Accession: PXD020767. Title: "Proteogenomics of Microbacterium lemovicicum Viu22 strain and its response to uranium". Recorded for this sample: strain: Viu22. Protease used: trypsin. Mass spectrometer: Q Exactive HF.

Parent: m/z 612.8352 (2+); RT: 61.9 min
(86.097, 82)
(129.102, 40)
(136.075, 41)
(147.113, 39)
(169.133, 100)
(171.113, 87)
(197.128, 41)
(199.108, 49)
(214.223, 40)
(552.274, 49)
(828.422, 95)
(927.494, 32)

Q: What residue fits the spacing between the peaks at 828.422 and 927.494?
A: For a gap of 99.072, the match is valine (V), with residue mass 99.068.

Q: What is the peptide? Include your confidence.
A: TPVVYIANGYK - very strong, 99%

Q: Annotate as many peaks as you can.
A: 147.113 (y1) | 552.274 (y5) | 828.422 (y7) | 927.494 (y8) | 199.108 (b2) | 129.102 (y1-H2O) | 171.113 (a2) | 169.133 (int PV-CO) | 197.128 (int PV) | 86.097 (imm(L/I)) | 136.075 (imm(Y))

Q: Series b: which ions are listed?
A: b2.

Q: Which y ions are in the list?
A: y1, y5, y7 and y8.

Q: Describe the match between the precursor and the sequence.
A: The theoretical value, m/z 612.8348, yields a relative error of +0.7 ppm.

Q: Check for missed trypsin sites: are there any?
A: The peptide contains none.